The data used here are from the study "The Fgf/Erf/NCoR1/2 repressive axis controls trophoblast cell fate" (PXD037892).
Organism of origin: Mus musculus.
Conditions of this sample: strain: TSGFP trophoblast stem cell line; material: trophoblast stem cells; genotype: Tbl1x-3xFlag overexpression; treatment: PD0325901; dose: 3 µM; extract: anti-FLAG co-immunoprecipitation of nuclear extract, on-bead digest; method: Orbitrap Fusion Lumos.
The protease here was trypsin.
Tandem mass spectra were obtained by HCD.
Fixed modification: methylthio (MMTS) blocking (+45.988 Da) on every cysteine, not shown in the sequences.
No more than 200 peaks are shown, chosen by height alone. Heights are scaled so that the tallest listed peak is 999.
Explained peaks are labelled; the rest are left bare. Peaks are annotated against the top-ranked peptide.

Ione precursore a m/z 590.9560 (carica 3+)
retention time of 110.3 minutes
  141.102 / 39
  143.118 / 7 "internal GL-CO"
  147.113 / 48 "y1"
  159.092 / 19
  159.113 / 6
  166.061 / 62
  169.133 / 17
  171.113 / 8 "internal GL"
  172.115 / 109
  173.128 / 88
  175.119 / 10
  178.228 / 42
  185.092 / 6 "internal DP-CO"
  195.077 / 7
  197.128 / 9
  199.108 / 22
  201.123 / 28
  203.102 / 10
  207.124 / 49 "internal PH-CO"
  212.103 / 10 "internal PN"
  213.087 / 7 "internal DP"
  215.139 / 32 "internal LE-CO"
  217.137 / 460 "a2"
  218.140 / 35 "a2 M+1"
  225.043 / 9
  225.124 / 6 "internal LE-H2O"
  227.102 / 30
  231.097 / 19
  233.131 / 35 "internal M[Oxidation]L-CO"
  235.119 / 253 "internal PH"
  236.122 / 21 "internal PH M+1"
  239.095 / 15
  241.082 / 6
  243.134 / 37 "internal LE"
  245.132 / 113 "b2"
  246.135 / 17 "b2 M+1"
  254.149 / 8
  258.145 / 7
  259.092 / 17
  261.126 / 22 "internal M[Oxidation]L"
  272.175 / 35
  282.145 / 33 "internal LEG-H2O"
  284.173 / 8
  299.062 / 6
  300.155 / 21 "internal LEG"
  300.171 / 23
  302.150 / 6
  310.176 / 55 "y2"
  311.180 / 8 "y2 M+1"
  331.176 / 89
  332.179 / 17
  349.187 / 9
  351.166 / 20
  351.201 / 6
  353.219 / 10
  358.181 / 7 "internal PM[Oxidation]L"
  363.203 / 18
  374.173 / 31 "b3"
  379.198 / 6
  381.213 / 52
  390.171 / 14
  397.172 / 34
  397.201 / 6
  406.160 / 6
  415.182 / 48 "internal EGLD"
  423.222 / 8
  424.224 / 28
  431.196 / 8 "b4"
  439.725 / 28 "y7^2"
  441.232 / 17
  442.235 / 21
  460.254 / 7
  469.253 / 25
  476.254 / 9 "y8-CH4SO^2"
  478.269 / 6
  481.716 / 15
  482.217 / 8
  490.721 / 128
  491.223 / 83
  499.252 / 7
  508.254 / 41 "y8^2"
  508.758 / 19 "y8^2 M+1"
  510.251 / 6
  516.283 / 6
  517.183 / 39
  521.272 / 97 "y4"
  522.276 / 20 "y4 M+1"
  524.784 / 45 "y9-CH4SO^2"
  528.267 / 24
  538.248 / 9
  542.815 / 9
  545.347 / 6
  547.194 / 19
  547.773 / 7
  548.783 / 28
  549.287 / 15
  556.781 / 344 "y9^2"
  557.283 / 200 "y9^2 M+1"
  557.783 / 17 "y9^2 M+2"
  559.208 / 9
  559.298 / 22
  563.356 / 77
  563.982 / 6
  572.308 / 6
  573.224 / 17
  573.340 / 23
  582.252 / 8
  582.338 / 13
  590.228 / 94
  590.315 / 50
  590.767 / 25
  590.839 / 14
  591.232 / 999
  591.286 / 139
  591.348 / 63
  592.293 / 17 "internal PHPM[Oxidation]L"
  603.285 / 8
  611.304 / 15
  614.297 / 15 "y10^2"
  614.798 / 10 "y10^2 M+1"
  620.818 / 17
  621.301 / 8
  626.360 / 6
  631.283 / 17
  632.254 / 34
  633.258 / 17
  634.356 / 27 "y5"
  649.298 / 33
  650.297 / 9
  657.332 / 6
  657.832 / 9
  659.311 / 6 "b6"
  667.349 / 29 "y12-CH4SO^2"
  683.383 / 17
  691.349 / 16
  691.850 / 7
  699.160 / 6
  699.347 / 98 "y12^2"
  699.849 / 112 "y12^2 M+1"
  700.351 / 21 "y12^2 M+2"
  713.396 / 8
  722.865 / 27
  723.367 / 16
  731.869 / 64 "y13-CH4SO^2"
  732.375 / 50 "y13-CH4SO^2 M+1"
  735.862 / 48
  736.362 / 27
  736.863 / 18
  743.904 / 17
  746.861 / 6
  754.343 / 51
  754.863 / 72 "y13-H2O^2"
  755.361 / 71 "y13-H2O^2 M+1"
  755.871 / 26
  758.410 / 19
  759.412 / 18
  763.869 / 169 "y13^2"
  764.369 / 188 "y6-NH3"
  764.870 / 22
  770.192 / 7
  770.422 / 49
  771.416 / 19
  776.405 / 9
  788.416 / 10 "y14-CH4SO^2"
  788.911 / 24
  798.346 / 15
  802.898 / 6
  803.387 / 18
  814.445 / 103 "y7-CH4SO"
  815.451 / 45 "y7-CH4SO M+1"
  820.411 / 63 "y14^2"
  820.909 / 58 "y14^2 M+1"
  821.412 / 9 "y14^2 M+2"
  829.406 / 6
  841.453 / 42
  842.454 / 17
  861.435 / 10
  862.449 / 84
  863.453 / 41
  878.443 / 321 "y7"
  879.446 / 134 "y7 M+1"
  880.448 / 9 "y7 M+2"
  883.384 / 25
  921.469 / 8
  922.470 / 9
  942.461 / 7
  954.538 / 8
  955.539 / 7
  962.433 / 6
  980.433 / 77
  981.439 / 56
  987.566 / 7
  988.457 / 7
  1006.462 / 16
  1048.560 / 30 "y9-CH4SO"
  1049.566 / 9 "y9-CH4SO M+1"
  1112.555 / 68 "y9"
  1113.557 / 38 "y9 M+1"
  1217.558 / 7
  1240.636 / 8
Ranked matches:
1. MLEGLDPHPM[Oxidation]LPNYK 0.99
Modified residues: oxidation on M10 | Calculated mass: 1769.8481 Da | Mass error: -1.1 ppm | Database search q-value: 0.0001 | Measured neutral mass: 1769.846 Da | Residues the ladder does not order: P9-M10, P12-N13